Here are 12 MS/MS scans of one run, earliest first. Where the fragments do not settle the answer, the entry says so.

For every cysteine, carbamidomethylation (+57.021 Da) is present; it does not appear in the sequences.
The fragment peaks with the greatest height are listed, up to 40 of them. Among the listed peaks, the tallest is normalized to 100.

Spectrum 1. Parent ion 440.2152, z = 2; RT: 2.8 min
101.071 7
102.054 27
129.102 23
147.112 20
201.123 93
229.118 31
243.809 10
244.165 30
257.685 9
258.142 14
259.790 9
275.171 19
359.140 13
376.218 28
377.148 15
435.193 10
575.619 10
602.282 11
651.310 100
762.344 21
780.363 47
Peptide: VEGSMTQK
Certainty: 0.99
Other possibilities: -
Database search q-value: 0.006
Marked peaks:
m/z 147.112: y1
m/z 275.171: y2
m/z 376.218: y3
m/z 651.310: y6
m/z 229.118: b2
m/z 129.102: y1-H2O
m/z 762.344: y7-H2O
m/z 201.123: a2
m/z 258.142: a3
m/z 377.148: GSMT internal
m/z 101.071: immonium Q
m/z 102.054: immonium E

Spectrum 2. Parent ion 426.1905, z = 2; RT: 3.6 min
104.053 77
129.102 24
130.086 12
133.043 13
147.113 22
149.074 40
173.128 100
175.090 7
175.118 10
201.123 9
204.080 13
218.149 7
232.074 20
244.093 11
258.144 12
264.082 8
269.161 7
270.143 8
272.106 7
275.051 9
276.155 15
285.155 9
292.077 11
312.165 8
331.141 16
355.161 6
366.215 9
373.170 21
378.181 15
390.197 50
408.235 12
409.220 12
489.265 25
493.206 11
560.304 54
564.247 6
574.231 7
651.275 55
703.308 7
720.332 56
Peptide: MCAVNEK
Certainty: 0.99
Other possibilities: -
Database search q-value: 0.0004
Marked peaks:
m/z 147.113: y1
m/z 276.155: y2
m/z 390.197: y3
m/z 489.265: y4
m/z 560.304: y5
m/z 720.332: y6
m/z 292.077: b2
m/z 129.102: y1-H2O
m/z 130.086: y1-NH3
m/z 258.144: y2-H2O
m/z 373.170: y3-NH3
m/z 703.308: y6-NH3
m/z 264.082: a2
m/z 204.080: CA-CO internal
m/z 232.074: CA internal
m/z 244.093: NE internal
m/z 285.155: AVN internal
m/z 331.141: CAV internal
m/z 104.053: immonium M
m/z 133.043: immonium C(cam)

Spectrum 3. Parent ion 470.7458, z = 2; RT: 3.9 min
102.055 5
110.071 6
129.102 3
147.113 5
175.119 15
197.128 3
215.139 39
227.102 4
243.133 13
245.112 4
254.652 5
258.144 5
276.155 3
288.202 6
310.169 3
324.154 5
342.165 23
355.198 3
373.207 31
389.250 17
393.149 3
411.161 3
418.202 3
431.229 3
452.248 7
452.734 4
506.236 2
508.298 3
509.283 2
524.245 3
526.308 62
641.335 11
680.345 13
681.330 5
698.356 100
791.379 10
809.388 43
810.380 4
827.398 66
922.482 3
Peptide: LEGDHTIR
Certainty: 0.99
Other possibilities: -
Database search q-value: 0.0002
Marked peaks:
m/z 175.119: y1
m/z 288.202: y2
m/z 389.250: y3
m/z 526.308: y4
m/z 641.335: y5
m/z 698.356: y6
m/z 827.398: y7
m/z 243.133: b2
m/z 508.298: y4-H2O
m/z 509.283: y4-NH3
m/z 254.652: y4-H2O 2+
m/z 680.345: y6-H2O
m/z 681.330: y6-NH3
m/z 809.388: y7-H2O
m/z 810.380: y7-NH3
m/z 215.139: a2
m/z 411.161: GDHT internal
m/z 102.055: immonium E
m/z 110.071: immonium H

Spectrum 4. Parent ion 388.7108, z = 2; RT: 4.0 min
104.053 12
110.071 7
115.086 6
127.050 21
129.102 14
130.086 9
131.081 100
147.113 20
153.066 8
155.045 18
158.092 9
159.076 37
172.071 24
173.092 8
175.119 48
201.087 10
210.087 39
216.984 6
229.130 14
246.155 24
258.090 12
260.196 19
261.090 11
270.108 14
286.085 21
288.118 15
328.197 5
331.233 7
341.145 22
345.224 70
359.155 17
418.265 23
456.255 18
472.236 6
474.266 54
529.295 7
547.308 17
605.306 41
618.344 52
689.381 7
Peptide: SAAESALK
Certainty: 0.99
Other possibilities: -
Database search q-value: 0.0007
Marked peaks:
m/z 147.113: y1
m/z 260.196: y2
m/z 331.233: y3
m/z 418.265: y4
m/z 547.308: y5
m/z 618.344: y6
m/z 689.381: y7
m/z 159.076: b2
m/z 359.155: b4
m/z 129.102: y1-H2O
m/z 130.086: y1-NH3
m/z 529.295: y5-H2O
m/z 341.145: b4-H2O
m/z 131.081: a2
m/z 270.108: AES-H2O internal
m/z 288.118: AES internal

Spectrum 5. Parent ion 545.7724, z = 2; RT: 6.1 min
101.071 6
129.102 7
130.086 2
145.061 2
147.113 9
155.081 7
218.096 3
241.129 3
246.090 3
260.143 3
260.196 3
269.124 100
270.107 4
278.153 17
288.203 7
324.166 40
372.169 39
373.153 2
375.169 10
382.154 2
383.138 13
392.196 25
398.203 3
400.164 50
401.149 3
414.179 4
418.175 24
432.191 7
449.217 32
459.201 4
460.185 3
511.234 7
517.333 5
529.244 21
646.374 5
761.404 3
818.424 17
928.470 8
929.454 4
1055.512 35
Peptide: GSQGDEGSLLK
Certainty: 0.90
Other possibilities: -
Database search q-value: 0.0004
Marked peaks:
m/z 147.113: y1
m/z 260.196: y2
m/z 517.333: y5
m/z 646.374: y6
m/z 761.404: y7
m/z 818.424: y8
m/z 145.061: b2
m/z 129.102: y1-H2O
m/z 130.086: y1-NH3
m/z 928.470: y9-H2O
m/z 929.454: y9-NH3
m/z 101.071: immonium Q

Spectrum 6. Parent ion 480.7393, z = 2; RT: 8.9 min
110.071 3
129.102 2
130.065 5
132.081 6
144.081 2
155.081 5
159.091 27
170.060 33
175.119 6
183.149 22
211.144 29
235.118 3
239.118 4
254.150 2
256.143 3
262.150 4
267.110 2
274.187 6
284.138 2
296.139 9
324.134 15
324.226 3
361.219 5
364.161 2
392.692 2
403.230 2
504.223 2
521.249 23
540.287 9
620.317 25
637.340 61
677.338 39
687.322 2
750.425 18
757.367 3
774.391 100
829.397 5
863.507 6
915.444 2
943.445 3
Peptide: WPGVCVSR
Certainty: 0.99
Other possibilities: -
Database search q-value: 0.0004
Marked peaks:
m/z 175.119: y1
m/z 262.150: y2
m/z 361.219: y3
m/z 521.249: y4
m/z 620.317: y5
m/z 677.338: y6
m/z 774.391: y7
m/z 284.138: b2
m/z 504.223: y4-NH3
m/z 757.367: y7-NH3
m/z 256.143: a2
m/z 155.081: PG internal
m/z 254.150: PGV internal
m/z 159.091: immonium W

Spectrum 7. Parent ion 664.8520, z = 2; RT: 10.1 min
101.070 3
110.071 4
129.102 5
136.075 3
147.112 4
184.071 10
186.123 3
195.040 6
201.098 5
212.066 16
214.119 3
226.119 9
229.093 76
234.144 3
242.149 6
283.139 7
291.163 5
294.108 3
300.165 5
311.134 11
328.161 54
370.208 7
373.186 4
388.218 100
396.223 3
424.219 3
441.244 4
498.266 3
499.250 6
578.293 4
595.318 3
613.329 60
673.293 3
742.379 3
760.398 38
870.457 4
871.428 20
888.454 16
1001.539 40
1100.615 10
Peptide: NNVLQFPQPGSK
Certainty: 0.99
Other possibilities: -
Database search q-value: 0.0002
Marked peaks:
m/z 147.112: y1
m/z 234.144: y2
m/z 291.163: y3
m/z 388.218: y4
m/z 613.329: y6
m/z 760.398: y7
m/z 888.454: y8
m/z 1001.539: y9
m/z 1100.615: y10
m/z 229.093: b2
m/z 328.161: b3
m/z 441.244: b4
m/z 129.102: y1-H2O
m/z 370.208: y4-H2O
m/z 498.266: y5-H2O
m/z 499.250: y5-NH3
m/z 595.318: y6-H2O
m/z 742.379: y7-H2O
m/z 871.428: y8-NH3
m/z 212.066: b2-NH3
m/z 311.134: b3-NH3
m/z 424.219: b4-NH3
m/z 201.098: a2
m/z 300.165: a3
m/z 186.123: NV-CO internal
m/z 214.119: NV internal
m/z 226.119: PQ internal
m/z 242.149: LQ internal
m/z 283.139: QPG internal
m/z 373.186: QFP internal
m/z 101.070: immonium Q

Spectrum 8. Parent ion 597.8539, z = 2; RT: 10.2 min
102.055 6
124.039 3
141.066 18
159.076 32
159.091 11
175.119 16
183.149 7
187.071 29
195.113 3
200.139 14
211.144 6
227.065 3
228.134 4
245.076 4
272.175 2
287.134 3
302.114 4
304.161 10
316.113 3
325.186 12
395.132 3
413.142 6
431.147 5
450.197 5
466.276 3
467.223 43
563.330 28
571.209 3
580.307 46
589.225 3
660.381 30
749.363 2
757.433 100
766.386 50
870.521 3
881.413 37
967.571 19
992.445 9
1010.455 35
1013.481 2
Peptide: NLPLPPPPPPR
Certainty: 0.99
Other possibilities: -
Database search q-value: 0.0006
Marked peaks:
m/z 175.119: y1
m/z 466.276: y4
m/z 563.330: y5
m/z 660.381: y6
m/z 757.433: y7
m/z 870.521: y8
m/z 967.571: y9
m/z 228.134: b2
m/z 325.186: b3
m/z 200.139: a2
Looks chimeric with: GEEDWLYER, 2+, precursor 598.77. Ions: b2 187.071, y2 304.161, b3 316.113, y3 467.223, y4 580.307, y5 766.386, y6 881.413, y7 1010.455

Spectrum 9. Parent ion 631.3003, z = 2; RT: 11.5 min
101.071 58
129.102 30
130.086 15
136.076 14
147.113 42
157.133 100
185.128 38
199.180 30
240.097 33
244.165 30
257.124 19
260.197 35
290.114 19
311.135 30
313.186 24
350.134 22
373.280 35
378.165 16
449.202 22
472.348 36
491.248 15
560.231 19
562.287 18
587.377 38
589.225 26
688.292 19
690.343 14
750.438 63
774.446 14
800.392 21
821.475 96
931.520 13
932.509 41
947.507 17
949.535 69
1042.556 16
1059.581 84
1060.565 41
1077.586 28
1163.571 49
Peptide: KDYFDMFAPK
Certainty: 0.60
Other possibilities: other (confidence 0.40)
Marked peaks:
m/z 147.113: y1
m/z 244.165: y2
m/z 129.102: y1-H2O
m/z 130.086: y1-NH3
m/z 136.076: immonium Y

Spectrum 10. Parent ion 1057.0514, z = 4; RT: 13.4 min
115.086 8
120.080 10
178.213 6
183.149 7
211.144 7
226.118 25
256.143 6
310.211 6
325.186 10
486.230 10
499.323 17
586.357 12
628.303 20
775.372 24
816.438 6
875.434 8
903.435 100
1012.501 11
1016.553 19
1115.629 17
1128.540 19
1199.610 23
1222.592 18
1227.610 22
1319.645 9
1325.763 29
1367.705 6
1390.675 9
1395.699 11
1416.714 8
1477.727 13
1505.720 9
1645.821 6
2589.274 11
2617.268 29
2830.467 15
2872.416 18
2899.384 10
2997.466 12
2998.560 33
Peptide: VRDDAAFQPQVPAPPQPRPPGHEEPWPIVLSTESPAALK
Certainty: 0.90
Other possibilities: -
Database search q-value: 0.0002
Marked peaks:
m/z 499.323: y5
m/z 586.357: y6
m/z 816.438: y8
m/z 1016.553: y10
m/z 1115.629: y11
m/z 1325.763: y13
m/z 2830.467: y26
m/z 2998.560: y28
m/z 486.230: b4
m/z 628.303: b6
m/z 775.372: b7
m/z 903.435: b8
m/z 1128.540: b10
m/z 1227.610: b11
m/z 1395.699: b13
m/z 2617.268: b24
m/z 2997.466: b27
m/z 120.080: b2-NH3 2+
m/z 875.434: a8
m/z 1199.610: a11
m/z 1367.705: a13
m/z 2589.274: a24
m/z 183.149: PI-CO internal
m/z 211.144: PI internal
m/z 226.118: QP internal
m/z 310.211: PIV internal
m/z 325.186: PQV internal

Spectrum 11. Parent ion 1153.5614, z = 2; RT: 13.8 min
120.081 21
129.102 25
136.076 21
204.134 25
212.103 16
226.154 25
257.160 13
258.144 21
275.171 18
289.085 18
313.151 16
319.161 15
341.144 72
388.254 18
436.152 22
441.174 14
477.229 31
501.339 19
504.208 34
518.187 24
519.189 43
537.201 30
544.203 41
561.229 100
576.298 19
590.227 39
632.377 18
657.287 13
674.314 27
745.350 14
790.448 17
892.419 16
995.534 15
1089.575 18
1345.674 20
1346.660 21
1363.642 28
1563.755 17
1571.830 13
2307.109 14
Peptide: [+42.0106]-MDFTAQPKPATALCGVVSADGK
Certainty: 0.90
Other possibilities: -
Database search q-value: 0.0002
Marked peaks:
m/z 204.134: y2
m/z 319.161: y3
m/z 477.229: y5
m/z 576.298: y6
m/z 892.419: y9
m/z 1345.674: y14
m/z 289.085: b2
m/z 436.152: b3
m/z 537.201: b4
m/z 129.102: y1-H2O
m/z 519.189: b4-H2O
m/z 590.227: b5-H2O
m/z 258.144: VSA internal
m/z 120.081: immonium F

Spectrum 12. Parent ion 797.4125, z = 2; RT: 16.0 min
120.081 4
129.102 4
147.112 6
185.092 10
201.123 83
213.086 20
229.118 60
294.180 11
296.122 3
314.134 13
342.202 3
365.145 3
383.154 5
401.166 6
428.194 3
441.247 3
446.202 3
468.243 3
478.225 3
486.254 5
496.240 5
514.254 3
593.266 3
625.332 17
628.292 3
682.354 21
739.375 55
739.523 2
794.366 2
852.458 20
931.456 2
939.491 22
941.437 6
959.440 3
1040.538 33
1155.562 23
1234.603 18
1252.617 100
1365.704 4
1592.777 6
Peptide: DILPDTSLGGPSFFK
Certainty: 0.99
Other possibilities: -
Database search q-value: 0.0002
Marked peaks:
m/z 147.112: y1
m/z 294.180: y2
m/z 441.247: y3
m/z 625.332: y5
m/z 682.354: y6
m/z 739.375: y7
m/z 852.458: y8
m/z 939.491: y9
m/z 1040.538: y10
m/z 1155.562: y11
m/z 1252.617: y12
m/z 1365.704: y13
m/z 229.118: b2
m/z 342.202: b3
m/z 129.102: y1-H2O
m/z 1234.603: y12-H2O
m/z 201.123: a2
m/z 185.092: PS internal
m/z 213.086: PD internal
m/z 296.122: PDT-H2O internal
m/z 314.134: PDT internal
m/z 401.166: PDTS internal
m/z 120.081: immonium F

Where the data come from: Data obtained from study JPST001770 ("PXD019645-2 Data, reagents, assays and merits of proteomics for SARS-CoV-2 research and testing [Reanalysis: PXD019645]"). The digestion used trypsin. Spectra from Orbitrap Fusion Lumos.